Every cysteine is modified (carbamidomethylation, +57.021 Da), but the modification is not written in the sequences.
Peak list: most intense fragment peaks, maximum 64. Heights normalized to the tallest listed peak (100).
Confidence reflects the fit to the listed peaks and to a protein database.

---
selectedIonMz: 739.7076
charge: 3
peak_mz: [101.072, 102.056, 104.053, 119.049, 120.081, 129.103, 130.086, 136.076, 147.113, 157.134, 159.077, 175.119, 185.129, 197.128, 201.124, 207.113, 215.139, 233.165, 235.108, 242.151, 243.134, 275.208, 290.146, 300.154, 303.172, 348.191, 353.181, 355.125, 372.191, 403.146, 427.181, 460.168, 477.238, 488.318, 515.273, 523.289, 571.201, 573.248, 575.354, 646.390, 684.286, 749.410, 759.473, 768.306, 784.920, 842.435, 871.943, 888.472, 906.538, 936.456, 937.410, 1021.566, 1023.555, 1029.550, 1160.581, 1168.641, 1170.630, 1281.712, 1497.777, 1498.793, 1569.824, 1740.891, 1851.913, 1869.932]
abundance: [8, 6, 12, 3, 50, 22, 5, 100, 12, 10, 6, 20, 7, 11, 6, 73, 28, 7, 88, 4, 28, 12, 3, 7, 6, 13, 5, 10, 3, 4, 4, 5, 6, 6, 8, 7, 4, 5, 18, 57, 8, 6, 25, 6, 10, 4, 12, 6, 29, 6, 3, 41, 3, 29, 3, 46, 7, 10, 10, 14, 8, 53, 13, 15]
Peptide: YALEGN[Deamidated]ATDLFDFIASNVKK (confident, 98%)
Calculated mass: 2216.1001 Da
Precursor mass error: +0.4 ppm
Explained intensity: 78%
Bonds covered: 16 of 19
Species: Trypanosoma brucei
Fragment annotation:
ion	m/z
immonium E	102.06
immonium F	120.08
y1-18	129.10
y1-17	130.09
immonium Y	136.08
y1	147.11
internal AL-28	157.13
internal AS	159.08
internal AL	185.13
a2	207.11
internal LE-28	215.14
b2	235.11
internal LE	243.13
y2	275.21
internal LEG	300.15
b3	348.19
internal ASNV	372.19
internal N[Deamidated]ATD	403.15
b4	477.24
y4	488.32
y5	575.35
y6	646.39
y13^2+	749.41
y7	759.47
y14^2+	784.92
y15^2+	842.44
y8	906.54
y9	1021.57
y10	1168.64
y11	1281.71
y13	1497.78
y16	1740.89
y17-18	1851.91
y17	1869.93

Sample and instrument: Sample source (organism): Trypanosoma brucei. Sample details: material: cells; time: bloodstream form. Digestion: trypsin. The instrument was Q Exactive. Fragment m/z values are singly charged equivalents where a charge could be assigned, and as recorded otherwise.